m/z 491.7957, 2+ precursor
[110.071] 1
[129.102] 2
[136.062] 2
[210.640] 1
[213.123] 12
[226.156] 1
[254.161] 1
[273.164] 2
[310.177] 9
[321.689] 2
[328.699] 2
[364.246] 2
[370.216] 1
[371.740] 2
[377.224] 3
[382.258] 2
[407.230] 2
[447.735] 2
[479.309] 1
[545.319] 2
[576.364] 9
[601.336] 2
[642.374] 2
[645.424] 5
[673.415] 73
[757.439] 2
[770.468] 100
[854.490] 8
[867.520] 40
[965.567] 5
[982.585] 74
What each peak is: 213.123 y2 | 310.177 y3 | 407.230 y4 | 601.336 y6 | 757.439 y7 | 854.490 y8 | 226.156 b2 | 382.258 b3 | 479.309 b4 | 576.364 b5 | 673.415 b6 | 770.468 b7 | 867.520 b8 | 364.246 b3-H2O | 328.699 b6-NH3++ | 377.224 b7-NH3++ | 645.424 a6 | 982.585 precursor | 254.161 int. PR | 545.319 int. PRPPP | 642.374 int. PRPPPP
Leading candidate: KPRPPPPPP (prob. 99%)
Elemental formula: C47H75N13O10
Theoretical neutral mass: 981.5760 Da
Explained intensity: 94%
Bonds covered: 8 of 8
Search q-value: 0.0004
Precursor neutral mass: 981.577 Da

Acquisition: Sample from Homo sapiens. Sample details: material: primary tumor tissue (colon); clinical group: colorectal adenocarcinoma; extract: HLA class I peptides (W6/32 immunoprecipitation). Data were acquired on peptides that had not been treated with a protease. The instrument used was Orbitrap Ascend.